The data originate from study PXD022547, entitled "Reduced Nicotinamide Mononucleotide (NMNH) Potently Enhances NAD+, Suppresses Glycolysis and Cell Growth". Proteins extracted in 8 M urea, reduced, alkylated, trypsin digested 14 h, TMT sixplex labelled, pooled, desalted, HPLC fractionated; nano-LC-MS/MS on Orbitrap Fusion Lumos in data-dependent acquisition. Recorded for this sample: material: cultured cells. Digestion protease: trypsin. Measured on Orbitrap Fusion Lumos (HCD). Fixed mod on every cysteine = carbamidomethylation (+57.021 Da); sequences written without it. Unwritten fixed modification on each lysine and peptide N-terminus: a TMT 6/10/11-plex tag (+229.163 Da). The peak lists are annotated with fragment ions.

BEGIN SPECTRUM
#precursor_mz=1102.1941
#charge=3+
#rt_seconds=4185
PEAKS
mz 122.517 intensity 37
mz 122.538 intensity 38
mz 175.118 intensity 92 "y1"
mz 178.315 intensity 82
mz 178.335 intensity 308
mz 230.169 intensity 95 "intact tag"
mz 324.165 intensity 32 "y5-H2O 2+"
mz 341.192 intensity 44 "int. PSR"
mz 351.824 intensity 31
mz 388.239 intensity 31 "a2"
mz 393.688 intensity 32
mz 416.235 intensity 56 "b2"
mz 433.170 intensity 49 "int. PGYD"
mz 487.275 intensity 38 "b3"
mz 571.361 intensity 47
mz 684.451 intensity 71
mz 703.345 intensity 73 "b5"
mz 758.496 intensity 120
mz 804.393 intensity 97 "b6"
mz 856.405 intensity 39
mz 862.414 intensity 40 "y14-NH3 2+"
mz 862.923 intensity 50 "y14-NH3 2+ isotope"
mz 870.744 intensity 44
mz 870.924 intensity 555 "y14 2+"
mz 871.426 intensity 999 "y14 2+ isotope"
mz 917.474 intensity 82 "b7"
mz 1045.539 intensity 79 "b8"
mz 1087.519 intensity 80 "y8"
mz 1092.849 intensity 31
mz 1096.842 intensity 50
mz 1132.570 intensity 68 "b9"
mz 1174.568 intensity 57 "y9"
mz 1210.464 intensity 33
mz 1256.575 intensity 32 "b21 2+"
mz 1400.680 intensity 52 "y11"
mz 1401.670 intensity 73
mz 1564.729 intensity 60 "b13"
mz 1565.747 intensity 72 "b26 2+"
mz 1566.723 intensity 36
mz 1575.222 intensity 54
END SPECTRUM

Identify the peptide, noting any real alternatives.
GEASETLQSPGYDPSRPESFFQQSFQR
Conf.: 99%

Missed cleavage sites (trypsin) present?
Zero.

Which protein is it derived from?
Membrane-associated tyrosine- and threonine-specific cdc2-inhibitory kinase (PKMYT1, Q99640), residues 86 to 112.

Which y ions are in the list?
y1, y8, y9, y11 and y14.